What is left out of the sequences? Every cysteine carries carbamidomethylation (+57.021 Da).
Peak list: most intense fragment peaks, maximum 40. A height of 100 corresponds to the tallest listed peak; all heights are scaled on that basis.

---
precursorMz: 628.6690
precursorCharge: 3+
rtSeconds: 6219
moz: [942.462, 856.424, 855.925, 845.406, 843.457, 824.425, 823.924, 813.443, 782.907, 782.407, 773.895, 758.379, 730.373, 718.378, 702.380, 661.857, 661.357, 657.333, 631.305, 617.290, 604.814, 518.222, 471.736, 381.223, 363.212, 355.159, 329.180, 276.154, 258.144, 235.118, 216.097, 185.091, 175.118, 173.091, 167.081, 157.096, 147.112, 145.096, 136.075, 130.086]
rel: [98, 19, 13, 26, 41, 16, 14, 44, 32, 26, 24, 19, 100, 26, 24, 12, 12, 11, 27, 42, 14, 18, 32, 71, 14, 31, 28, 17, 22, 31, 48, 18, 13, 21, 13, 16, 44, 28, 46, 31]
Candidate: LPAGEYVIVPSTFEPHK (0.99)
Molecular formula: C89H134N20O25; Matched intensity: 64%; Bonds covered: 9 of 16; Observed mass: 1882.985 Da
Peak labels: 130.09: y1-17, 136.08: imm(Y), 147.11: y1, 157.10: internal PS-28, 167.08: internal PS-18, 185.09: internal PS, 235.12: internal PH, 355.16: internal PAGE, 363.21: y3-18, 381.22: y3, 471.74: y8^2+, 518.22: internal PAGEY, 617.29: internal PAGEYV, 631.31: b6, 657.33: y5, 702.38: a7, 730.37: b7, 758.38: y6, 843.46: b8, 845.41: y7, 942.46: y8

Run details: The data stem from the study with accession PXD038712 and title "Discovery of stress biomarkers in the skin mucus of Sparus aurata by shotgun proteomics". Species sampled: Sparus aurata. Sample conditions: material: skin mucus; treatment: hypoxia. Protein cleavage by trypsin. MS/MS acquired on Q Exactive.